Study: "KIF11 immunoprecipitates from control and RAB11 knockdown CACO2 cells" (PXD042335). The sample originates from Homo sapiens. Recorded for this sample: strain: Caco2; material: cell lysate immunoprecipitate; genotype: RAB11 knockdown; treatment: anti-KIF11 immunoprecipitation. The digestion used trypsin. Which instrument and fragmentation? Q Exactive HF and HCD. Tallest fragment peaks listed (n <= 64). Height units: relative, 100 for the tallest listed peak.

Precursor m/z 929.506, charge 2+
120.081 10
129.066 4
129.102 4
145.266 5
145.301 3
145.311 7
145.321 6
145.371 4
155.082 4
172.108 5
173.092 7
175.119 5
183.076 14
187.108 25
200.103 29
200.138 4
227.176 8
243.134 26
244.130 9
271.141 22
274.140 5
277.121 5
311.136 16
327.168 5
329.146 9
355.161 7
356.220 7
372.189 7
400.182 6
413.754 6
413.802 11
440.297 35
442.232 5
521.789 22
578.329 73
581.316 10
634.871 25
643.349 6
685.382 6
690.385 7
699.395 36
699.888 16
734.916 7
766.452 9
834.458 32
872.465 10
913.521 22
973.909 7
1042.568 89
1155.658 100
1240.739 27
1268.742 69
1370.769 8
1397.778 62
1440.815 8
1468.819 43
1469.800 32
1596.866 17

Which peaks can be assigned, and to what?
440.297 = b4+ | 766.452 = b8+ | 913.521 = b9+ | 1042.568 = b10+ | 521.789 = b10++ | 1155.658 = b11+ | 578.329 = b11++ | 1268.742 = b12+ | 634.871 = b12++ | 1397.778 = b13+ | 699.395 = b13++ | 1468.819 = b14+ | 734.916 = b14++ | 1596.866 = b15+ | 834.458 = b16++ | 173.092 = y2-H2O+ | 244.130 = y3-H2O+ | 372.189 = y4-H2O+ | 690.385 = b13-H2O++ | 1240.739 = a12+ | 1440.815 = a14+ | 155.082 = int. PG | 172.108 = int. AQ-CO | 200.103 = int. AQ | 227.176 = int. II | 243.134 = int. EL | 271.141 = int. AQA | 311.136 = int. EAQ-H2O | 327.168 = int. PGTA | 329.146 = int. EAQ | 356.220 = int. ELL | 400.182 = int. EAQA | 442.232 = int. LEAQ | 120.081 = immonium F

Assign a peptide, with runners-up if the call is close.
- GIIRPGTAFELLEAQAAT: very high